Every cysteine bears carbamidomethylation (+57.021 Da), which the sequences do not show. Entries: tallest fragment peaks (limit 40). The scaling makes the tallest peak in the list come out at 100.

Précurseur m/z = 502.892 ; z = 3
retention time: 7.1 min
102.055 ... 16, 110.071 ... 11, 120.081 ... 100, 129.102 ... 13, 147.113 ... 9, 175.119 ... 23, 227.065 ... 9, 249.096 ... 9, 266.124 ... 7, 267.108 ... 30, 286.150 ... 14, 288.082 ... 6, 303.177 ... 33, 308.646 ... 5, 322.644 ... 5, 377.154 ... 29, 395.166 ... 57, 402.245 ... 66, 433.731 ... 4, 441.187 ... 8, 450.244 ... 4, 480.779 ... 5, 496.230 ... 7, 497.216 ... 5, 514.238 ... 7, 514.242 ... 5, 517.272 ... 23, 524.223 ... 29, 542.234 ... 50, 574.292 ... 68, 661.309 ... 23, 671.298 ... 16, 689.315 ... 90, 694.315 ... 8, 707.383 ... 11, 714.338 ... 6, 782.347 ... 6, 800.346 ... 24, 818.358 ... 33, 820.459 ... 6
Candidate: EHQFFEDGDVQR
Confidence in the match: 0.99
Lower-ranked matches: -
Molecular formula: C65H91N19O23
Calculated monoisotopic mass: 1505.6535 Da
Explained intensity: 68%
Neutral mass: 1505.654 Da
Stretches of unproven order: E1-H2, F5-D7
Peak labels:
m/z 120.081: F immonium
m/z 574.292: y5
m/z 402.245: y3
m/z 395.166: b3
m/z 542.234: b4
m/z 303.177: y2
m/z 267.108: b2
m/z 524.223: b4-18
m/z 377.154: b3-18
m/z 517.272: y4
m/z 175.119: y1
m/z 102.055: a1
m/z 671.298: b5-18
m/z 286.150: y2-17
m/z 110.071: H immonium
m/z 249.096: b2-18
m/z 266.124: internal HQ
m/z 514.238: a4
m/z 288.082: internal DGD
m/z 497.216: parent-17^3

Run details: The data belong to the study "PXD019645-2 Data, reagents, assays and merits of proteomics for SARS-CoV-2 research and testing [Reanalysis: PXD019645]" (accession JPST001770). Proteolysis was carried out with trypsin. MS used: Orbitrap Fusion Lumos.